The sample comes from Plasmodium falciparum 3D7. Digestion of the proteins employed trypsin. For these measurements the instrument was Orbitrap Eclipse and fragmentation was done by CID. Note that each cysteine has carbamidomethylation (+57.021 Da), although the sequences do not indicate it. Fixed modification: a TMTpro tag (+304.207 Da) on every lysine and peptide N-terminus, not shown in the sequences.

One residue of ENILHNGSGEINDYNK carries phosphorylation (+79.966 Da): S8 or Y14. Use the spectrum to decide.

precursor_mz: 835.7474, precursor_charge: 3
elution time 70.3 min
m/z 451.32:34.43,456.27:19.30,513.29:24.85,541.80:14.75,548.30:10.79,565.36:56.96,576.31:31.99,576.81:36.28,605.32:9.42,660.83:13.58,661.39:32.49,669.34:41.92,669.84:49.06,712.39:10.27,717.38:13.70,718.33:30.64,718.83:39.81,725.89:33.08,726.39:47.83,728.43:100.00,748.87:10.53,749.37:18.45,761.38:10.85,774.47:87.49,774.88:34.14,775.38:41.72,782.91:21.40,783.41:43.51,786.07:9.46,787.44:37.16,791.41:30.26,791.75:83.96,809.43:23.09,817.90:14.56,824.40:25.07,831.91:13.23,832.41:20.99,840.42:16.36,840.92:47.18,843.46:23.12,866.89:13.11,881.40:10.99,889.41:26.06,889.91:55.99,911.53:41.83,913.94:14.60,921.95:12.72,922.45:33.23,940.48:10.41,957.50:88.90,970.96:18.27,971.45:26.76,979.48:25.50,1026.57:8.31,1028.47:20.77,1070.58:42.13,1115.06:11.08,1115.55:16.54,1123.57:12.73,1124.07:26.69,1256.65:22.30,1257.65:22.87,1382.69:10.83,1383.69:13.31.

Site: S8. Peptide: ENILHNGS[Phospho]GEINDYNK. The fragment evidence, y3 at 728.43, y5 at 957.50 and y6 at 1070.58, agrees with S8 but not with Y14.

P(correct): 0.99
Peak identities: 451.32: y1, 456.27: b5++, 513.29: b6++, 541.80: b7++, 548.30: b2, 565.36: y2, 576.31: b8-H3PO4++, 576.81: b8-H3PO4++ isotope, 661.39: b3, 669.34: b10-H3PO4++, 669.84: b10-H3PO4++ isotope, 718.33: b10++, 718.83: b10++ isotope, 725.89: b11-H3PO4++, 726.39: b11-H3PO4++ isotope, 728.43: y3, 748.87: y11-H3PO4++, 749.37: y11-H3PO4++ isotope, 774.47: b4, 774.88: b11++, 775.38: b11++ isotope, 782.91: b12-H3PO4++, 840.42: b13-H3PO4++, 843.46: y4, 889.41: b13++, 911.53: b5, 921.95: b14-H3PO4++, 940.48: y5-NH3, 957.50: y5, 979.48: y14++, 1070.58: y6, 1256.65: y8, 1257.65: y8 isotope, 1382.69: y10-H3PO4, 1383.69: y10-H3PO4 isotope